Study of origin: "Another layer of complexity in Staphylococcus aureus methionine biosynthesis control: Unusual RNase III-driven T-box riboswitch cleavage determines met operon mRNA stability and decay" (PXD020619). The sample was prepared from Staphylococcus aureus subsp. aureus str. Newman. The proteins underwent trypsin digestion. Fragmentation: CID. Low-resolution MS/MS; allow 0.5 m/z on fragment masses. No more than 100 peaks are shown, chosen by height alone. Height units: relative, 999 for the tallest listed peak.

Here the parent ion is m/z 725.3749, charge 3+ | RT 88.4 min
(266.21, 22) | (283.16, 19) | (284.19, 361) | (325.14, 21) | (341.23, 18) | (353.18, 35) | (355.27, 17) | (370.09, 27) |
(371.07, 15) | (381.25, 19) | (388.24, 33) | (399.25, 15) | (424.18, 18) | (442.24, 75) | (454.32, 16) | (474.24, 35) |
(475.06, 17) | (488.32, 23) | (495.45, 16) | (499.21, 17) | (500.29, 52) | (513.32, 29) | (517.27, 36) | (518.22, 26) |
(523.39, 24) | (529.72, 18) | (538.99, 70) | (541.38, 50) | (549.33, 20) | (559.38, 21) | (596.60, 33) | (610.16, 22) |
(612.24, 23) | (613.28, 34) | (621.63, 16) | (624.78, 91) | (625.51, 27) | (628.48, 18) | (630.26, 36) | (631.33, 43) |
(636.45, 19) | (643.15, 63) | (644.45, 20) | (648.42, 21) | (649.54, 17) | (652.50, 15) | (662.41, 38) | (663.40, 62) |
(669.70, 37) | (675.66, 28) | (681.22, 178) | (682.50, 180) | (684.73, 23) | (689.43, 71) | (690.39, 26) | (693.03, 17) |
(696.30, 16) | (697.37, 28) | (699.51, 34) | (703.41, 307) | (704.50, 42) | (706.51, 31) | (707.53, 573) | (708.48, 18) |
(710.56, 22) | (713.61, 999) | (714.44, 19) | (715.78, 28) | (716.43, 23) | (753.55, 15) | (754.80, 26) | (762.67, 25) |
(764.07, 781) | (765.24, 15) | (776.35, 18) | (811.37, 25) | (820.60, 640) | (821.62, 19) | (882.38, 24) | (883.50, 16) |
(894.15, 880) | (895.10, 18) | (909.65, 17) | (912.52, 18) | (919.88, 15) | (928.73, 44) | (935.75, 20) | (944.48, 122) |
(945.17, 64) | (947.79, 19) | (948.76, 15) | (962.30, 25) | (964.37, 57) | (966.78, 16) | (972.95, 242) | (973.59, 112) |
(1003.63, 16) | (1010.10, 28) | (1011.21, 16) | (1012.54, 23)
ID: DNGTFIYDGDEPLLK(+8.01)PHVK(+8.01) [0.99]
Calculated mass: 2173.1026 Da
Explained intensity: 42%
Cleavages seen: 9 of 18
Source protein: UDP-N-acetylmuramoyl-tripeptide--D-alanyl-D-alanine ligase (murF, A0A0H3KHX6)
Position in protein: 217-235
Protein's organism: Staphylococcus aureus
Matched peaks: 370.09 -> b4-H2O | 388.24 -> b4 | 488.32 -> y4 | 538.99 -> y9++ | 624.78 -> y11++ | 648.42 -> b6 | 681.22 -> y18-H2O+++ | 682.50 -> y12++ | 764.07 -> y13++ | 811.37 -> b7 | 820.60 -> y14++ | 894.15 -> y15++ | 944.48 -> y16++ | 972.95 -> y17++